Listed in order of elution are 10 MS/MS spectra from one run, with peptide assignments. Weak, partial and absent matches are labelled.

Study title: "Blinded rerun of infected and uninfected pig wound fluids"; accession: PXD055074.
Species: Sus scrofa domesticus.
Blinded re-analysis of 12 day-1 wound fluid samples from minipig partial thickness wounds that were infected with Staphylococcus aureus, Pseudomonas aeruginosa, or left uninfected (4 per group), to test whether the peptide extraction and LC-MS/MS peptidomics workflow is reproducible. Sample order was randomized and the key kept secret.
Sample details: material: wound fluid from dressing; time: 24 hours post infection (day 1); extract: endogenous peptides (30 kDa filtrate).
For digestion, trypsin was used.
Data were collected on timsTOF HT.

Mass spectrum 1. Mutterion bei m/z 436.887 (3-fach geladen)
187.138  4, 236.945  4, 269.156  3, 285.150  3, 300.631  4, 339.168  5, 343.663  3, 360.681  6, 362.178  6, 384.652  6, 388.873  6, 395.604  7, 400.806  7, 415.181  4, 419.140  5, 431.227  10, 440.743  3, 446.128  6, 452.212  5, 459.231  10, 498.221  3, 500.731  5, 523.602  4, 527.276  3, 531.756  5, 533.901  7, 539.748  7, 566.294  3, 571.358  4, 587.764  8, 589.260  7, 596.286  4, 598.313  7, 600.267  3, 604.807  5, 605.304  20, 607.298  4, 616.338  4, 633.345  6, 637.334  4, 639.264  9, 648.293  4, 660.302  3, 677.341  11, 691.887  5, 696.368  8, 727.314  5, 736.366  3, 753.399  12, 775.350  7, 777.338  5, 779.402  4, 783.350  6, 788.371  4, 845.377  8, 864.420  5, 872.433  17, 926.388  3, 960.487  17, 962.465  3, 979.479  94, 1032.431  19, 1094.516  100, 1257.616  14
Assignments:
431.23 y(4)
587.76 b(11)-NH3^2+
596.29 b(11)^2+
616.34 y(6)
736.37 y(7)-NH3
753.40 y(7)
864.42 y(8)-H2O
962.47 y(9)-NH3
979.48 y(9)
1094.52 y(10)
Possible sequences:
1. TLDPEHKGQQGV 99%
Molecular formula: C55H89N17O20
Bond coverage: 6 of 11
Residues whose order the peaks leave open: T1-L2, P4-E5, K7-G8, Q9-G11

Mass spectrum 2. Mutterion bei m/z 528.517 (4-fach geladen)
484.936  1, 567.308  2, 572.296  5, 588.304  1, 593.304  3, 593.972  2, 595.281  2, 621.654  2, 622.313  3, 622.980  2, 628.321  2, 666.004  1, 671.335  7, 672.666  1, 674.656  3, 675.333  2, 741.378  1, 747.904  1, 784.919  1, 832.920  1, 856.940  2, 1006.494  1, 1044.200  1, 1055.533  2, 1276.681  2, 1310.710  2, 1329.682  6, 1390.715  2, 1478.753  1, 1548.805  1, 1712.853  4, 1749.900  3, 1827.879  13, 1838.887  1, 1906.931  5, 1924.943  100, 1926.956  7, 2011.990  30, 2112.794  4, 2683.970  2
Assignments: no ion series assigned
Possible sequences: no reliable match

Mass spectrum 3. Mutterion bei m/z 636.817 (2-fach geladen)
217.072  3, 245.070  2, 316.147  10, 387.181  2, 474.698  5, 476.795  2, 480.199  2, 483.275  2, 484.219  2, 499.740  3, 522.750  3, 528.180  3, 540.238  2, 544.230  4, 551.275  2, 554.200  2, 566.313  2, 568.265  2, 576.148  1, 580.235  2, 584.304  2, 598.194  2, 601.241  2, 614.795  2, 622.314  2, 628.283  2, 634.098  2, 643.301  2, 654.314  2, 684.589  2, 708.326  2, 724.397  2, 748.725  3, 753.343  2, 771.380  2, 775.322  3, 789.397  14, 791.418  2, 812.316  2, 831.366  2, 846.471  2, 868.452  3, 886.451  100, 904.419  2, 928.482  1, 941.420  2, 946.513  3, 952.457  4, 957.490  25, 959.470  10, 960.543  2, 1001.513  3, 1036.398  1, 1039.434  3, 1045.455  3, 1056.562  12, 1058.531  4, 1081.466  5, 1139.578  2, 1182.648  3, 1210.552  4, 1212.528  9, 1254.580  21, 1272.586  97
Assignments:
316.15 b(3)
387.18 b(4)
584.30 y(11)-H2O^2+
771.38 y(7)-H2O
789.40 y(7)
868.45 y(8)-H2O
886.45 y(8)
957.49 y(9)
1056.56 y(10)
Possible sequences:
1. SEVAPPETDISK 75%

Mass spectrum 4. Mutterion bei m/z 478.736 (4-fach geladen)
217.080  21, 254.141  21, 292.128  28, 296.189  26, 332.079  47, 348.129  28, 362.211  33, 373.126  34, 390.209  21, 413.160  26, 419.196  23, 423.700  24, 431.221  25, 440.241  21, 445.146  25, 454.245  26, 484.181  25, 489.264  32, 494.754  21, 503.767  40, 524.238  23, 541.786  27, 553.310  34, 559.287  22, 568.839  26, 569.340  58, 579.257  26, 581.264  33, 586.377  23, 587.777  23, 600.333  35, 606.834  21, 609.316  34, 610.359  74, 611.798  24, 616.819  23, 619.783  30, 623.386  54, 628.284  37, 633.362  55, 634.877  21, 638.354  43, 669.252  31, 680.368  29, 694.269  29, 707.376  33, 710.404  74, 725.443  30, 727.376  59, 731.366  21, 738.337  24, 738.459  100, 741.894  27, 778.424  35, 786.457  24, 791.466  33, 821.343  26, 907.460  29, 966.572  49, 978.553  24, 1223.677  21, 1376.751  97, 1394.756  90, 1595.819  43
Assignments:
217.08 a(2)
568.84 y(11)^2+
610.36 y(6)
633.36 y(12)^2+
738.46 y(7)
966.57 y(9)
1376.75 y(13)-H2O
1394.76 y(13)
Possible sequences:
1. DEADSEEGLDLKGGHVIK 90%
Molecular formula: C80H130N22O32
Bond coverage: 6 of 17
Residues whose order the peaks leave open: D1-S5, G8-L9, D10-L11, G13-K18

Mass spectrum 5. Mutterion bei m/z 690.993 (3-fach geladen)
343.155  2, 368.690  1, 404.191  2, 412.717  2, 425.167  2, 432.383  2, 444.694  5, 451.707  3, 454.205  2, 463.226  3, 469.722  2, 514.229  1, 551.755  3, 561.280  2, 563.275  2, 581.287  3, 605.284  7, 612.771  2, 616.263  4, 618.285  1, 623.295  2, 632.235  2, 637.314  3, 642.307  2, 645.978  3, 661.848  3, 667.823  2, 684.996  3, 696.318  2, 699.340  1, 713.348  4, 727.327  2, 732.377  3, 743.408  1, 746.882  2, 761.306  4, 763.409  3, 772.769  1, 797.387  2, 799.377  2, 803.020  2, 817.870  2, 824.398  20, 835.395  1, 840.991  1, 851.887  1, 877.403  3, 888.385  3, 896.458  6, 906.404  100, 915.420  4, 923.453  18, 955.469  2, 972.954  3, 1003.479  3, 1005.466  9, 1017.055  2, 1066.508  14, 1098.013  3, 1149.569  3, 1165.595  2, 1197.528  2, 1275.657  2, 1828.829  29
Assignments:
444.69 y(8)-H2O^2+
581.29 int PPADLS
605.28 b(6)-H2O
616.26 y(11)-NH3^2+
623.30 b(6)
685.00 p-H2O^3+
817.87 y(15)^2+
888.39 y(8)-H2O
906.40 y(8)
1005.47 y(9)
1066.51 b(10)
1165.60 b(11)
1828.83 y(17)
Possible sequences:
1. EIPPADLSDQVPDTESETK 90%
Molecular formula: C87H139N21O37
Bond coverage: 5 of 18
Residues whose order the peaks leave open: E1-I2, A5-D6, L7-Q10, P12-K19

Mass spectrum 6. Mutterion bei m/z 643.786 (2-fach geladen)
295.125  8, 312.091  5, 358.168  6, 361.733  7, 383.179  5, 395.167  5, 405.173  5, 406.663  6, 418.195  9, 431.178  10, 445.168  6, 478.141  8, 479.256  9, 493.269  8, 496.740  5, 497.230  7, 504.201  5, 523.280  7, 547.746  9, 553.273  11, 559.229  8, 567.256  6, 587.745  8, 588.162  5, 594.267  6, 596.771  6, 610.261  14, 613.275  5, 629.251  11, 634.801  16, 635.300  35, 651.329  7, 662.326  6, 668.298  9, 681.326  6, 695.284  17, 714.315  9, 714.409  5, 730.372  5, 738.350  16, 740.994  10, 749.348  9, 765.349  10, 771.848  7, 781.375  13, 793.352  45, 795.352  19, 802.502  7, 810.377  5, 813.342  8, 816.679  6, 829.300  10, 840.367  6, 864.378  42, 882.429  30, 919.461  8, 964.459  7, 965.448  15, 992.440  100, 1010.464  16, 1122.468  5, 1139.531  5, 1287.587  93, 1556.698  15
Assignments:
295.13 y(2)
405.17 y(3)-H2O
738.35 y(6)-H2O
765.35 a(7)
793.35 b(7)
864.38 b(8)
992.44 b(9)
1010.46 y(8)-NH3
1122.47 b(10)-NH3
1139.53 b(10)
Possible sequences:
1. DSGRDYVAQFE 50%

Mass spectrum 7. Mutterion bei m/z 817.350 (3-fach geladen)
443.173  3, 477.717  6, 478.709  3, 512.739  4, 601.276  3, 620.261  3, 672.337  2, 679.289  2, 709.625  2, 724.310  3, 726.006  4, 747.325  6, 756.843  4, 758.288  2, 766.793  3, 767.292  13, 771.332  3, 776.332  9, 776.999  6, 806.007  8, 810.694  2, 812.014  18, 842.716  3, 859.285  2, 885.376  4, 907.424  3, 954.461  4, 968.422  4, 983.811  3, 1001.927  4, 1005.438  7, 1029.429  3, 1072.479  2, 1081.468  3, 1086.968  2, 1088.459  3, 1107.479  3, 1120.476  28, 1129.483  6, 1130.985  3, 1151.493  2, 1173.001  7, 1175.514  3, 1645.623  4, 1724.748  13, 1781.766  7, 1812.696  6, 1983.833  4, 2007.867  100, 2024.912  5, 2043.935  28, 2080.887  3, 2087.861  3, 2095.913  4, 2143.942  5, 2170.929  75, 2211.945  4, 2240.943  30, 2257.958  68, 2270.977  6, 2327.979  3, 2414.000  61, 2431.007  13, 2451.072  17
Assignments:
443.17 y(4)
756.84 b(15)^2+
1029.43 y(20)^2+
1081.47 b(12)
1120.48 b(22)-H2O^2+
1129.48 b(22)^2+
1173.00 b(23)^2+
1724.75 b(17)
1781.77 b(18)
2007.87 b(20)
2170.93 b(21)
2211.95 y(22)
2257.96 b(22)
Possible sequences:
1. THPGGPGSDFAGFFHPDGPEYSSS 70%

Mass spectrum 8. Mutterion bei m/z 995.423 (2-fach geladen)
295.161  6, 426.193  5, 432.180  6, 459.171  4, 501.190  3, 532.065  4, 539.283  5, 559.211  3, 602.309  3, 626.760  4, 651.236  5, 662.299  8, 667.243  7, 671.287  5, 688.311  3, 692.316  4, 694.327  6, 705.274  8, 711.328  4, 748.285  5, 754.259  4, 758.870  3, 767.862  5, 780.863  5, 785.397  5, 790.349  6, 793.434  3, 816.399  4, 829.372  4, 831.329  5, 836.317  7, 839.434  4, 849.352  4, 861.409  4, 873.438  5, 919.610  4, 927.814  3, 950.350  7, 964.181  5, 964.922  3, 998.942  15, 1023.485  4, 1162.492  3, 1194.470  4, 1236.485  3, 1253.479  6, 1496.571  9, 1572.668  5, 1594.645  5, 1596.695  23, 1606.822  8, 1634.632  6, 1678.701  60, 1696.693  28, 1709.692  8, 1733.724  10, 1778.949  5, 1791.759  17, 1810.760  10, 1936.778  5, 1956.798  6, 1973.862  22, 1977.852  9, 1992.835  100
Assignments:
295.16 y(2)
432.18 b(5)
501.19 b(6)-H2O
705.27 b(8)
836.32 b(9)
1023.49 y(9)
1594.65 b(16)
1678.70 b(17)-NH3
1791.76 b(18)-NH3
Possible sequences:
1. SASGESGEMMEGVDQVTLY 80%

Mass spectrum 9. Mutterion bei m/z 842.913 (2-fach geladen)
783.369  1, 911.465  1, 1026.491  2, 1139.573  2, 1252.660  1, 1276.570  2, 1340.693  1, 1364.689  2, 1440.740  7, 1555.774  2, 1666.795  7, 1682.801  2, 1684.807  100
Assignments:
783.37 y(6)
911.47 y(7)
1026.49 y(8)
1139.57 y(9)
1252.66 y(10)
1276.57 b(11)
1440.74 y(12)
1555.77 y(13)
1684.81 p
Possible sequences:
1. EDTSLLDKMQDYVK 90%
Molecular formula: C72H117N17O27S
Bond coverage: 8 of 13
Residues whose order the peaks leave open: T3-S4, M9-D11, Y12-K14

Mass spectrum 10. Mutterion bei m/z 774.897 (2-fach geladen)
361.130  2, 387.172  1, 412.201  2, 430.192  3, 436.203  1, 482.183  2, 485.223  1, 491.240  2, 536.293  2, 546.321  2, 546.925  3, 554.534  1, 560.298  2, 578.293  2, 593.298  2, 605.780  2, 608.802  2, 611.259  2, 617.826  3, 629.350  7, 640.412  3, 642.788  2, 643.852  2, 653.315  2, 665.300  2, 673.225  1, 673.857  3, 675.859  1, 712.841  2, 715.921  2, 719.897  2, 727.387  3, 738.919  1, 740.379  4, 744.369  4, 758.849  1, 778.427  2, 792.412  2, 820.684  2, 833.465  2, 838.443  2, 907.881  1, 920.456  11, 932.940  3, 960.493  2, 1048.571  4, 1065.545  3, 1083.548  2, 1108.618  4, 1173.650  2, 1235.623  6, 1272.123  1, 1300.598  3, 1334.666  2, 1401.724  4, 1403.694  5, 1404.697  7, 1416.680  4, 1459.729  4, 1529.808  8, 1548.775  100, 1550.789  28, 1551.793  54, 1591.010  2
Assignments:
430.19 b(5)
560.30 y(10)^2+
593.30 b(12)-H2O^2+
608.80 y(11)-H2O^2+
617.83 y(11)^2+
629.35 y(5)
920.46 b(10)
1048.57 y(9)
Possible sequences:
1. GGSLDAKGSFPWQAK 30%